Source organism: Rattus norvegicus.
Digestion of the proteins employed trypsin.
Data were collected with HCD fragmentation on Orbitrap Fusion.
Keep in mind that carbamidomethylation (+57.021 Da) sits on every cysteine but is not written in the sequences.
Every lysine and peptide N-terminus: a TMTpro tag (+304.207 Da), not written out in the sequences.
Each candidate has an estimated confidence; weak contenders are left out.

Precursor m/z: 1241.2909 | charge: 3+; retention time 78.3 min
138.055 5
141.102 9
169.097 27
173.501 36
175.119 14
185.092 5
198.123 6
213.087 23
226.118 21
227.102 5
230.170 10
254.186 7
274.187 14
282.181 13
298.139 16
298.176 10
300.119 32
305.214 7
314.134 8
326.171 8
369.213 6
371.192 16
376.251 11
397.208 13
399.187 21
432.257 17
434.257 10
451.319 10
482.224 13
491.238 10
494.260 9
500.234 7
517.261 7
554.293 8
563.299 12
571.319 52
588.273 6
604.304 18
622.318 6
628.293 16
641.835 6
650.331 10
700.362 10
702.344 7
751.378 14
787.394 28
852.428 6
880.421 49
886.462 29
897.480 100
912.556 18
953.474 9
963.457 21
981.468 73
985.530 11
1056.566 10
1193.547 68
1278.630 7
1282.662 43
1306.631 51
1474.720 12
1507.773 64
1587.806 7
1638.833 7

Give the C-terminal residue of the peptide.
R, that is, arginine.

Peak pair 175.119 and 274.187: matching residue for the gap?
The gap equals 99.068 and corresponds to valine (V), which has a residue mass of 99.068.

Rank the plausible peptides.
EESTETPDIPAIPSDVTQPQPEAVVSEPAEVR (confidence 99%)

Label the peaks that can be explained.
175.119 (y1), 274.187 (y2), 571.319 (y5), 700.362 (y6), 787.394 (y7), 886.462 (y8), 985.530 (y9), 1056.566 (y10), 1282.662 (y12), 641.835 (y12(2+)), 1507.773 (y14), 434.257 (b1), 563.299 (b2), 650.331 (b3), 751.378 (b4), 880.421 (b5), 981.468 (b6), 1193.547 (b8), 1306.631 (b9), 1474.720 (b11), 1587.806 (b12), 554.293 (y5-17), 963.457 (b6-18), 852.428 (a5), 953.474 (a6), 1278.630 (a9), 141.102 (PA-28 internal), 169.097 (PA internal), 185.092 (PS internal), 198.123 (QP-28 internal), 213.087 (PD internal), 226.118 (QP internal), 227.102 (PE internal), 282.181 (IPA internal), 298.139 (PEA internal), 298.176 (IPS internal), 300.119 (PSD internal), 314.134 (TPD internal), 326.171 (PDI internal), 369.213 (AIPS internal), 397.208 (DIPA internal), 399.187 (PSDV internal), 494.260 (PDIPA internal), 500.234 (PSDVT internal), 622.318 (PQPEAV internal), 628.293 (PSDVTQ internal), 305.214 (intact tag)

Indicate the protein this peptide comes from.
Microtubule-associated protein 2 (Map2, P15146), residues 1209 to 1240.

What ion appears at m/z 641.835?
The identity of the m/z 641.835 peak is y12(2+): the last 12 residues (PEAVVSEPAEVR), charge 2+.